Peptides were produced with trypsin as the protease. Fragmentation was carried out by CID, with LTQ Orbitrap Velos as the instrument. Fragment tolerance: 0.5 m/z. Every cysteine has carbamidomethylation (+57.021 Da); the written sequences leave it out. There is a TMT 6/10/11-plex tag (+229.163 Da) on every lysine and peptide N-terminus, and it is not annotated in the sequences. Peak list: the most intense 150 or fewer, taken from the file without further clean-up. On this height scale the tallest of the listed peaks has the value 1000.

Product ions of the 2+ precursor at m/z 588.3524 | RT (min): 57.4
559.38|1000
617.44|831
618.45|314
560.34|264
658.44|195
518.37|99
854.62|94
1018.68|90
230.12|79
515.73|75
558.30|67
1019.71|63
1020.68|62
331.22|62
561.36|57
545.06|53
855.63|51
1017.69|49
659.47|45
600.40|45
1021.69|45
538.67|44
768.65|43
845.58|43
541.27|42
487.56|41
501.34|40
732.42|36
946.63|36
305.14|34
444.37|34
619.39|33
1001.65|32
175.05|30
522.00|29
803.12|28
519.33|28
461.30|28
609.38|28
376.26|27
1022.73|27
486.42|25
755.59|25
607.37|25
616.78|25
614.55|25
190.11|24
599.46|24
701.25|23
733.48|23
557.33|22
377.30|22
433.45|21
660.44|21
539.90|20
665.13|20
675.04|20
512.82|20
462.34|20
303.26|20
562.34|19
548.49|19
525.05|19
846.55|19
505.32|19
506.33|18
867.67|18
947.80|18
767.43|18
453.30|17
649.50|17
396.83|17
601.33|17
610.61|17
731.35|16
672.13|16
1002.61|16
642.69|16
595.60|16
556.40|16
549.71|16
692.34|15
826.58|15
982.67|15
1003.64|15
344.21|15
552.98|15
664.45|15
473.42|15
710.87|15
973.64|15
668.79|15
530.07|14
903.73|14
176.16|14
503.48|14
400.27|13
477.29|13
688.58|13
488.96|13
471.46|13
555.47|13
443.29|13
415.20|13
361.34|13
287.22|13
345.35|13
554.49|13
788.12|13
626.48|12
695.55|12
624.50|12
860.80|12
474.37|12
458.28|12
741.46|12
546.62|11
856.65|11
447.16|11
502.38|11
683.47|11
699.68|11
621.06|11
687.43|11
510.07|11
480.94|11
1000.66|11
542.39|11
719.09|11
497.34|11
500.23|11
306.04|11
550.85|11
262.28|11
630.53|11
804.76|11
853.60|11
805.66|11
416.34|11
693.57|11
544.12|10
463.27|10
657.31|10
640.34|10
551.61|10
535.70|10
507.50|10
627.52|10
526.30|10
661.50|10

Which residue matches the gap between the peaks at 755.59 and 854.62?
The two peaks differ by 99.03; this matches valine (V), residue mass 99.07.

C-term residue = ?
Arginine, i.e. R.

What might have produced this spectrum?
1) TLDVPVFR [99%]

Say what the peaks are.
559.38 [b3]; 617.44 [y5]; 618.45 [y5 iso1]; 560.34 [b3 iso1]; 658.44 [b4]; 518.37 [y4]; 854.62 [b6]; 331.22 [b1]; 855.63 [b6 iso1]; 659.47 [b4 iso1]; 600.40 [y5-NH3]; 845.58 [y7]; 541.27 [b3-H2O]; 501.34 [y4-NH3]; 732.42 [y6]; 444.37 [b2]; 1001.65 [b7]; 519.33 [y4 iso1]; 755.59 [b5]; 599.46 [y5-H2O]; 733.48 [y6 iso1]; 846.55 [y7 iso1]; 601.33 [y5-NH3 iso1]; 1002.61 [b7 iso1]; 502.38 [y4-NH3 iso1]; 542.39 [b3-H2O iso1]

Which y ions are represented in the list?
y4, y5, y6 and y7.